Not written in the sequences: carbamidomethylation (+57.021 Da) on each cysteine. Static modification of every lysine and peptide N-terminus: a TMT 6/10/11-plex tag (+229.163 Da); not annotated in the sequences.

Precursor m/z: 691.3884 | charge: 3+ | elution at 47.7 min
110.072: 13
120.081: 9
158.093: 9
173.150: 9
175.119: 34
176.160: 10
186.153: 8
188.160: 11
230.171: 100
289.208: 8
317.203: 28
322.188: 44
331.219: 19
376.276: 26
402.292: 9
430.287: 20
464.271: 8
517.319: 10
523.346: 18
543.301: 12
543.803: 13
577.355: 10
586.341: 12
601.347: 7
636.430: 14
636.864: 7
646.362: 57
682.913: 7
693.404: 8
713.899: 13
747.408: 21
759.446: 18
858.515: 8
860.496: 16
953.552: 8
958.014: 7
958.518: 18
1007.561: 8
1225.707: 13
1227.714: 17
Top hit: TVTDLVEGGKYEFR [high]
Modified residues: only the fixed ones
Chemical formula: C88[13C]8H152N20[15N]2O28
Calculated monoisotopic mass: 2071.1356 Da
Explained intensity: 53%
Bond coverage: 8 of 13
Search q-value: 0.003
Species: Mus musculus
Observed mass: 2071.143 Da
Ion assignments:
110.072: 13 (n/a)
120.081: 9 (immonium F)
158.093: 9 (y1-17)
173.150: 9 (n/a)
175.119: 34 (y1)
176.160: 10 (n/a)
186.153: 8 (n/a)
188.160: 11 (n/a)
230.171: 100 (tag ion)
289.208: 8 (n/a)
317.203: 28 (n/a)
322.188: 44 (y2)
331.219: 19 (b1)
376.276: 26 (n/a)
402.292: 9 (a2)
430.287: 20 (b2)
464.271: 8 (n/a)
517.319: 10 (n/a)
523.346: 18 (n/a)
543.301: 12 (y7^2)
543.803: 13 (y7^2 iso1)
577.355: 10 (n/a)
586.341: 12 (n/a)
601.347: 7 (n/a)
636.430: 14 (n/a)
636.864: 7 (n/a)
646.362: 57 (b4)
682.913: 7 (n/a)
693.404: 8 (n/a)
713.899: 13 (y10^2)
747.408: 21 (n/a)
759.446: 18 (b5)
858.515: 8 (b6)
860.496: 16 (n/a)
953.552: 8 (n/a)
958.014: 7 (n/a)
958.518: 18 (n/a)
1007.561: 8 (n/a)
1225.707: 13 (n/a)
1227.714: 17 (n/a)

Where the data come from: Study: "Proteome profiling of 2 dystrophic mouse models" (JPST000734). Organism: Mus musculus. The proteins were cleaved with trypsin. Instrument = Q Exactive; fragmentation = HCD.